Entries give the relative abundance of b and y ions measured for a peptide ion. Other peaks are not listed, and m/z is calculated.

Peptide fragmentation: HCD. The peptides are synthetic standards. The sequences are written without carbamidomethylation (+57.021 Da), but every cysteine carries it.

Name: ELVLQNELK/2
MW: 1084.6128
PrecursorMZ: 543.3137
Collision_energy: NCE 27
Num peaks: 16
147.113 11 y1
243.134 56 b2
260.197 10 y2
316.174 1 y5++
342.202 16 b3
372.716 23 y6++
389.239 4 y3
422.250 18 y7++
455.286 2 b4
478.792 2 y8++
503.282 36 y4
631.341 65 y5
697.388 1 b6
744.425 100 y6
843.493 55 y7
956.578 1 y8

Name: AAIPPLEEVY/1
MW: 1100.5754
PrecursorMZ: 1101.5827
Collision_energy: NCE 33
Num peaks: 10
256.166 3 b3
353.218 1 b4
450.271 2 b5
563.355 1 b6
692.398 3 b7
749.372 5 y6
821.440 3 b8
846.424 100 y7
920.509 2 b9
959.508 2 y8

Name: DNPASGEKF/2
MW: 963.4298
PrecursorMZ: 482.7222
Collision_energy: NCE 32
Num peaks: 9
166.086 31 y1
230.077 44 b2
294.181 30 y2
368.187 100 y7++
398.167 6 b4
480.245 15 y4
567.277 51 y5
638.314 40 y6
735.367 99 y7

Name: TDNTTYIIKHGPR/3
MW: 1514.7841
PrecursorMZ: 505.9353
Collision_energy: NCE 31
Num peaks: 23
175.119 25 y1
217.082 58 b2
233.630 12 y4++
272.172 7 y2
297.677 5 y5++
329.193 34 y3
331.125 5 b3
354.219 7 y6++
410.761 13 y7++
432.173 5 b4
466.252 61 y4
492.293 29 y8++
542.817 47 y9++
593.341 73 y10++
594.347 51 y5
650.362 100 y11++
707.431 45 y6
707.875 55 y12++
809.368 5 b7
820.515 24 y7
983.578 17 y8
1084.626 12 y9
1185.674 2 y10

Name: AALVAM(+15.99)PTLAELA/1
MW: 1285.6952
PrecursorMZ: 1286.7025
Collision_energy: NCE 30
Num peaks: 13
143.081 3 b2
203.139 4 y2
256.166 35 b3
355.234 48 b4
426.271 60 b5
573.307 100 b6
670.359 8 b7
714.403 97 y7
771.407 17 b8
861.439 8 y8
884.491 23 b9
955.528 15 b10
1084.571 12 b11

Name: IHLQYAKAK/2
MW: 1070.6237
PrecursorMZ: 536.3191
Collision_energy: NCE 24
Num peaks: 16
147.113 8 y1
218.150 11 y2
251.150 72 b2
346.245 5 y3
364.234 28 b3
417.282 3 y4
463.266 4 b8++
479.777 80 y8++
492.293 6 b4
580.345 9 y5
655.356 4 b5
708.404 29 y6
726.393 7 b6
821.488 100 y7
854.488 7 b7
925.525 7 b8

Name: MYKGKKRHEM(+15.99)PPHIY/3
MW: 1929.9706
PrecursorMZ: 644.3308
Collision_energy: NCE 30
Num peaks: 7
295.111 5 b2
295.165 23 y2
626.330 5 y5
653.331 5 b10++
754.893 32 y12++
818.914 100 b13++
900.472 9 y14++

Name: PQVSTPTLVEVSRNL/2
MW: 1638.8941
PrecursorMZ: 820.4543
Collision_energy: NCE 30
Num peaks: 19
132.102 2 y1
226.119 100 b2
325.187 43 b3
402.246 2 y3
412.219 10 b4
489.278 7 y4
513.267 8 b5
564.325 3 y10++
588.346 7 y5
717.389 12 y6
816.457 9 y7
824.451 1 b8
929.541 5 y8
1030.589 4 y9
1127.642 83 y10
1228.690 17 y11
1315.722 46 y12
1414.790 34 y13
1542.849 3 y14

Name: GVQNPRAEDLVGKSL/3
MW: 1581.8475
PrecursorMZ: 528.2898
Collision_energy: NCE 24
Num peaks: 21
157.097 32 b2
219.134 4 y2
252.163 3 y5++
285.156 17 b3
308.705 2 y6++
347.229 2 y3
399.199 7 b4
404.250 23 y4
426.720 1 b8++
484.233 2 b9++
503.319 18 y5
540.775 6 b10++
544.309 1 y10++
590.309 2 b11++
592.835 55 y11++
649.857 66 y12++
713.886 100 y13++
731.430 4 y7
852.432 1 b8
967.459 2 b9
1080.543 4 b10

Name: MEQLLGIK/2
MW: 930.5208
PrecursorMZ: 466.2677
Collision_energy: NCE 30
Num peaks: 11
147.113 45 y1
260.197 12 y2
261.090 36 b2
317.218 39 y3
389.149 13 b3
430.302 31 y4
502.233 6 b4
543.386 36 y5
671.445 87 y6
672.339 2 b6
800.488 100 y7

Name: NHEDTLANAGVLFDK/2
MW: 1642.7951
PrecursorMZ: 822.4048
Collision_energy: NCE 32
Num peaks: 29
147.113 25 y1
252.109 100 b2
262.140 37 y2
381.152 29 b3
409.208 43 y3
448.199 7 b8++
483.717 7 b9++
496.179 15 b4
512.228 11 b10++
522.292 40 y4
597.226 10 b5
621.361 4 y5
632.333 15 y12++
678.382 27 y6
710.310 11 b6
749.419 16 y7
765.383 19 y14++
781.348 12 b7
863.462 15 y8
895.390 8 b8
934.499 30 y9
966.428 8 b9
1023.449 23 b10
1047.583 14 y10
1122.517 17 b11
1148.631 15 y11
1235.601 9 b12
1263.658 33 y12
1392.701 26 y13